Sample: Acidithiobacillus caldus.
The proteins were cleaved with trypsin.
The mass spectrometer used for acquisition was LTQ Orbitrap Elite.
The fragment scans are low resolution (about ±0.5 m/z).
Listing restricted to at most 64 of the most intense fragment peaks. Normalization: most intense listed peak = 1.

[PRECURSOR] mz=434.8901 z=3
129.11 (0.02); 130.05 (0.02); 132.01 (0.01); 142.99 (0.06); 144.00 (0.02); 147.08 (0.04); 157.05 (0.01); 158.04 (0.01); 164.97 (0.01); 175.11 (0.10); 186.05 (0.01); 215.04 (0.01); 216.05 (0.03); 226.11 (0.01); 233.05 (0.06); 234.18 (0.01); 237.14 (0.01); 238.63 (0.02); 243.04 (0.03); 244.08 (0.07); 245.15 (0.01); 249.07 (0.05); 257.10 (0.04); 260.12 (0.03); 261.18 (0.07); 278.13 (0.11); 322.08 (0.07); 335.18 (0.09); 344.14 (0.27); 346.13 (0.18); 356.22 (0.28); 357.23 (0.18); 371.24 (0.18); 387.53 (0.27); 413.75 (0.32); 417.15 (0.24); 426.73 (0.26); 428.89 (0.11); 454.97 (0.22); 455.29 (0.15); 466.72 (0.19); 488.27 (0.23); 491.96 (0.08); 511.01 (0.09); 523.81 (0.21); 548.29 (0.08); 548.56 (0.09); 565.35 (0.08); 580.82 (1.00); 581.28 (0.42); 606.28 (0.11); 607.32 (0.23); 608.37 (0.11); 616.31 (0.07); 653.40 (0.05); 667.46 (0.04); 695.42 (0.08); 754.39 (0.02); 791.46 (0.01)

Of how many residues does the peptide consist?
A total of 12 residues.

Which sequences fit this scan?
AANAFRDADPVR
Estimated confidence: confident, 99%
Competing matches: none found

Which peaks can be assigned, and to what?
142.99 b2, 175.11 y1, 257.10 b3, 371.24 y3, 428.89 p-H2O^3+, 466.72 b9^2+, 488.27 y8^2+, 523.81 y9^2+, 580.82 y10^2+, 607.32 y11-H2O^2+, 616.31 y11^2+

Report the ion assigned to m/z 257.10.
m/z 257.10 is b3: the first 3 residues (AAN), charge 1+.

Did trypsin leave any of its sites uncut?
1 (after R6).